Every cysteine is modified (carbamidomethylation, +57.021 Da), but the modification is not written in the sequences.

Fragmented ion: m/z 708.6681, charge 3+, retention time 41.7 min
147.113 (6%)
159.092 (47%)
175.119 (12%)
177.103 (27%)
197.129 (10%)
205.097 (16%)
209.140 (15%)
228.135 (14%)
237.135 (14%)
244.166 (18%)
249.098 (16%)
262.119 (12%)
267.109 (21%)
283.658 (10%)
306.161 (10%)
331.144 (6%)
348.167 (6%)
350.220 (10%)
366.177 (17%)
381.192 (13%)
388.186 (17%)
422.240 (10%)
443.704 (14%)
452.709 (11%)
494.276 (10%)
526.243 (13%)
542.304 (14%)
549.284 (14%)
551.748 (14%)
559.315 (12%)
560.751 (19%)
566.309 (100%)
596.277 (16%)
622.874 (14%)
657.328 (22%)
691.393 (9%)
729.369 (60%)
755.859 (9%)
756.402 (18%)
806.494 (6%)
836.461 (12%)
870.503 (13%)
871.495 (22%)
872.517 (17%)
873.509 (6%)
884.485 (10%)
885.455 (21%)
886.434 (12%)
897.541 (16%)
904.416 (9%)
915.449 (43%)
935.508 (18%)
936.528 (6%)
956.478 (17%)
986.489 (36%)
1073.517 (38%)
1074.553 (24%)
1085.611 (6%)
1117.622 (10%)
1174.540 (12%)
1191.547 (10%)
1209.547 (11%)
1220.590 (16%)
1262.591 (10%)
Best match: EHVLHCQFSAWYPFFR (99%)
Mass error: -0.5 ppm
Explained intensity: 53%
Taxon: Homo sapiens
Neutral mass: 2122.982 Da
Order not fixed by the main ion series: E1-H2, L4-Q7, P13-F15
Ion assignments: 159.092 [immonium W]; 175.119 [y1]; 209.140 [int. HV-CO]; 237.135 [int. HV]; 249.098 [b2-H2O]; 267.109 [b2]; 283.658 [y4(2+)]; 348.167 [b3-H2O]; 350.220 [int. HVL]; 366.177 [b3]; 443.704 [b7-H2O(2+)]; 452.709 [b7(2+)]; 526.243 [b8(2+)]; 549.284 [y4-NH3]; 560.751 [b9-H2O(2+)]; 566.309 [y4]; 596.277 [b10-H2O(2+)]; 729.369 [y5]; 904.416 [b7]; 915.449 [y6]; 986.489 [y7]; 1073.517 [y8]; 1191.547 [b10-H2O]; 1209.547 [b10]; 1220.590 [y9]

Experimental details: The origin of the sample is Homo sapiens. Conditions of this sample: run type: fraction series; strain: Hep3B; material: cells; health: hepatocellular carcinoma; method: Q Exactive, data-dependent LC-MS/MS; fraction: fraction 19. Spectra were acquired by HCD fragmentation.